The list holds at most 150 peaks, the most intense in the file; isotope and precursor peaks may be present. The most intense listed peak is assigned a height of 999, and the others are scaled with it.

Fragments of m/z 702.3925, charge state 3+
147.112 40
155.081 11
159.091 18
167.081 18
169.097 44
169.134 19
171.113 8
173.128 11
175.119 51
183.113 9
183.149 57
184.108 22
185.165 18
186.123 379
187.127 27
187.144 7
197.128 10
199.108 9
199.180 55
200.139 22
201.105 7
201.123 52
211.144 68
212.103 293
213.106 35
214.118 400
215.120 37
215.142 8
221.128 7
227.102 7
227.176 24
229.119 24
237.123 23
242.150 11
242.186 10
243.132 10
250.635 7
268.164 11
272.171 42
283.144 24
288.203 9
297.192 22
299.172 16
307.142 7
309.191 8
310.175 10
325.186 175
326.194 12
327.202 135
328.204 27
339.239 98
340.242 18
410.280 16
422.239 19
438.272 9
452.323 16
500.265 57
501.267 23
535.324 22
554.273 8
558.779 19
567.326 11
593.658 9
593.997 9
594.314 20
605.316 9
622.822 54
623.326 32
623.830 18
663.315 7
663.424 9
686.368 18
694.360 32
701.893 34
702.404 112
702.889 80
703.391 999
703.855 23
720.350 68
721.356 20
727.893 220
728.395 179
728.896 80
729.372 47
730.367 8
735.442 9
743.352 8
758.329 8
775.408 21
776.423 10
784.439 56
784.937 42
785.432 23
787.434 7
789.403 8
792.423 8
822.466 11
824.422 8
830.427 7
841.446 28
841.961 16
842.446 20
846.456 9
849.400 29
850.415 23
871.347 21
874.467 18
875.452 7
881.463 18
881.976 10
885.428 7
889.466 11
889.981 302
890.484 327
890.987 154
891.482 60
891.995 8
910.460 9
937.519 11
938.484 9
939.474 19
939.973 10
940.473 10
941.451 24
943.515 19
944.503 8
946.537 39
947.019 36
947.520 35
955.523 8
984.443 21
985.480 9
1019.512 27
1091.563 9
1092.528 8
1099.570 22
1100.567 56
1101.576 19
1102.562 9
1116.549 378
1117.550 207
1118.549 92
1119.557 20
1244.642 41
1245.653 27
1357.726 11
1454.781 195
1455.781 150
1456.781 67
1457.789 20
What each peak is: y_1 at 175.119; y_2 at 272.171; y_4 at 500.265; y_4++ at 250.635; y_6 at 720.350; y_7 at 849.400; y_10 at 1116.549; y_10++ at 558.779; y_11 at 1244.642; y_11++ at 622.822; y_12 at 1357.726; y_13 at 1454.781; y_13++ at 727.893; y_14++ at 784.439; y_16++ at 889.981; y_16+++ at 593.658; b_2 at 214.118; b_3 at 327.202; y_16-NH3++ at 881.463; y_17-H2O++ at 937.519; b_3-H2O at 309.191; b_3-NH3 at 310.175; b_10-NH3++ at 535.324; a_2 at 186.123; internal PG at 155.081; internal GL at 171.113; internal IP-CO at 183.149; internal PN-CO at 184.108; internal IP at 211.144; internal PN at 212.103; internal IK at 242.186; internal LE at 243.132; internal PGL at 268.164; internal IPN at 325.186; internal PIK at 339.239; internal PNIP at 422.239; internal IPNI at 438.272; internal IPIK at 452.323; a_2 iso1 at 187.127; internal PN iso1 at 213.106; b_2 iso1 at 215.120; b_3 iso1 at 328.204; internal PIK iso1 at 340.242; y_4 iso1 at 501.267; y_16+++ iso1 at 593.997; y_11++ iso1 at 623.326; y_11++ iso2 at 623.830; y_6 iso1 at 721.356; y_13++ iso1 at 728.395; y_13++ iso2 at 728.896; y_14++ iso1 at 784.937; y_14++ iso2 at 785.432; y_16++ iso1 at 890.484; y_16++ iso2 at 890.987; y_16++ iso3 at 891.482; y_10 iso1 at 1117.550; y_10 iso2 at 1118.549; y_10 iso3 at 1119.557; y_11 iso1 at 1245.653; y_13 iso1 at 1455.781; y_13 iso2 at 1456.781; y_13 iso3 at 1457.789
Rank 1: NVIPNIPIKPGLEGYPMPR
Estimated probability: 0.99
Modifications: none
Chemical formula: C97H157N25O25S
Calculated monoisotopic mass: 2104.1503 Da
Precursor error: +2.5 ppm
Bonds covered: 12 of 18
Protein match: DNA replication licensing factor MCM5 (100116070, A0A7M7G2N5)
Protein positions: 173-191
Precursor neutral mass: 2104.156 Da

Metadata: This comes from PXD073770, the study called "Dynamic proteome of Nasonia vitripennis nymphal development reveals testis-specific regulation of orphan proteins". The sample was taken from Nasonia vitripennis. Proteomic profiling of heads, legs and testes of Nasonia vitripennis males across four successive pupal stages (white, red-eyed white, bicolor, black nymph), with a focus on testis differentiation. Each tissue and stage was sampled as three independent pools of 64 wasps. The peptides result from digestion with trypsin. Data acquired on Q Exactive HF.